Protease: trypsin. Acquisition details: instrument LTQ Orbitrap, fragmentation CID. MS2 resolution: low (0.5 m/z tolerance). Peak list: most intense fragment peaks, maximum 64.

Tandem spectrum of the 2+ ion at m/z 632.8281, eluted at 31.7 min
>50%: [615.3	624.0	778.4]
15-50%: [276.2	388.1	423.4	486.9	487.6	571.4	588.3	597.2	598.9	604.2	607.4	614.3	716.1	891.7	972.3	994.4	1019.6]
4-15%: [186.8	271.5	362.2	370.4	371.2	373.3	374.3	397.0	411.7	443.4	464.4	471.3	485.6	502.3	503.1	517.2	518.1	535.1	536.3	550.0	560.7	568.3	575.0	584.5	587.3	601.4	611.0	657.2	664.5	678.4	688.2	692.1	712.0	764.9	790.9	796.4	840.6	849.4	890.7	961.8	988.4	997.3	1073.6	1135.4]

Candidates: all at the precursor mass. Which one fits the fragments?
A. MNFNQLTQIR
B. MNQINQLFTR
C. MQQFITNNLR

B, namely MNQINQLFTR. Ion types: b and y; matched: 3 for A, 10 for B and 3 for C.

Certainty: 0.99
Ions assigned: 624.0 precursor-18^2; 778.4 y6; 423.4 y3; 486.9 b4; 891.7 y7; 276.2 y2; 1019.6 y8; 374.3 b3; 664.5 y5; 1073.6 b9-17; 601.4 b5